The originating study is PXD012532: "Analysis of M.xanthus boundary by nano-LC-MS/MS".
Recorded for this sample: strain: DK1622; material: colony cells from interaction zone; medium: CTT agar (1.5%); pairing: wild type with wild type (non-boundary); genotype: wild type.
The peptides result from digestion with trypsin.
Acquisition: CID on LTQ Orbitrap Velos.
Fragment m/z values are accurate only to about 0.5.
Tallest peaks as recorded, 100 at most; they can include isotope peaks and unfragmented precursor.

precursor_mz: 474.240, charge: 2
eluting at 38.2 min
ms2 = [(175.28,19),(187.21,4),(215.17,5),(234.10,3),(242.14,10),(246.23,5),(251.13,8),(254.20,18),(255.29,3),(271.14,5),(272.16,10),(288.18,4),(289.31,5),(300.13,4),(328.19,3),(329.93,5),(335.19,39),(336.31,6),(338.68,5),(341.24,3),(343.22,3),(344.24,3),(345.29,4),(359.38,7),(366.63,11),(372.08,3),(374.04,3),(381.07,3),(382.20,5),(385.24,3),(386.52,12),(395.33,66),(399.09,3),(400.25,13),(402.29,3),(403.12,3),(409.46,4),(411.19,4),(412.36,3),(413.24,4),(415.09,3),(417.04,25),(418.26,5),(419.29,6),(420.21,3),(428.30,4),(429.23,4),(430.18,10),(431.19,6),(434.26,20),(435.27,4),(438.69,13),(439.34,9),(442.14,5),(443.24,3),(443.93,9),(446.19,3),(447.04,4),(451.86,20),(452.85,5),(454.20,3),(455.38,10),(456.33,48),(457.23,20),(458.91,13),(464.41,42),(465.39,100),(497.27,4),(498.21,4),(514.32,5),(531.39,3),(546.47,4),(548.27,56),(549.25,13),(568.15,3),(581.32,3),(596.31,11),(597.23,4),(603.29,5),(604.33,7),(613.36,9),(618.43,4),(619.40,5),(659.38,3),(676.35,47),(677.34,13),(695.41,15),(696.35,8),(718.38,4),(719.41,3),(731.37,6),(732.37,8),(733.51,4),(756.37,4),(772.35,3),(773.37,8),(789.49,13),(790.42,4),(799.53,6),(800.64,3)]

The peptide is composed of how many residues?
8 residues long.

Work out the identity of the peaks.
175.28	y1 +R
335.19	y2 +C[+57.0215]
434.26	y3 +V
548.27	y4 +N
676.35	y5 +Q
789.49	y6 +L
395.33	y6++
438.69	y7++ +S
272.16	b3 +ASL
400.25	b4 +Q
514.32	b5 +N
613.36	b6 +V
773.37	b7 +C[+57.0215]
254.20	b3-H2O
382.20	b4-H2O
497.27	b5-NH3
596.31	b6-NH3
756.37	b7-NH3
465.39	parent-H2O++
435.27	y3 13C
549.25	y4 13C
597.23	b6-NH3 13C
677.34	y5 13C
790.42	y6 13C

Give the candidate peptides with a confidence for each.
ASLQNVC[+57.0215]R
Confidence: 99%
Close rivals: none close

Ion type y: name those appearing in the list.
y1, y2, y3, y4, y5, y6 and y7.